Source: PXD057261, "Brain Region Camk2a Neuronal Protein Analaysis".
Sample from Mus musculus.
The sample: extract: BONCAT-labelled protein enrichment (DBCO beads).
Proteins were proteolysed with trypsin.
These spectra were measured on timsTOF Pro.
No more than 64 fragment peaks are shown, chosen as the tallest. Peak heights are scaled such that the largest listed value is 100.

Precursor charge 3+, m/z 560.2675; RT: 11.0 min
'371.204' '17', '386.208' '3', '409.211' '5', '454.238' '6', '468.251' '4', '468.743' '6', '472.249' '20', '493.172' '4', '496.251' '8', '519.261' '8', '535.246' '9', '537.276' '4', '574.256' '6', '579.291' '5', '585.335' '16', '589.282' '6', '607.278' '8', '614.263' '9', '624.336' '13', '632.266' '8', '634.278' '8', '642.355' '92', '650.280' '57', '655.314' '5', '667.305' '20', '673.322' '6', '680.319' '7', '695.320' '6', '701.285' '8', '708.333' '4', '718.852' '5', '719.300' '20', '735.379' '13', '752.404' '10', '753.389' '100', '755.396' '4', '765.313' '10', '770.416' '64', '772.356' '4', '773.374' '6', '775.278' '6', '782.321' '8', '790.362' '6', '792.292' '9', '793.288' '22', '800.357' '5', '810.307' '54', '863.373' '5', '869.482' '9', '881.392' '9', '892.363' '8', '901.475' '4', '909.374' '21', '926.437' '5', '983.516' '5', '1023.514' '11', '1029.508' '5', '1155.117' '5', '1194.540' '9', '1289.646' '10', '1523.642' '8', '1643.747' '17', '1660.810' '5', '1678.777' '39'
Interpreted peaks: 371.204 [y_3], 472.249 [y_4], 585.335 [y_5], 642.355 [y_6], 770.416 [y_7], 869.482 [y_8], 1029.508 [y_9], 680.319 [y_12++], 535.246 [b_4], 650.280 [b_5], 810.307 [b_6], 909.374 [b_7], 454.238 [y_4-H2O], 624.336 [y_6-H2O], 752.404 [y_7-H2O], 753.389 [y_7-NH3], 632.266 [b_5-H2O], 792.292 [b_6-H2O], 793.288 [b_6-NH3], 1678.777 [prec]
Peptide: [+27.9949]-KYNTDC[+57.0215]VQGLTHSK
Confidence: high
Modifications: formylation on the N-terminus and carbamidomethylation on C6
Chemical formula: C70H111N21O25S
Calculated mass: 1677.7781 Da
Mass error: +1.5 ppm
Bonds covered: 9 of 13
Species: Mus musculus
Order not shown by the fragments: K1-Y2, N3-T4, H12-K14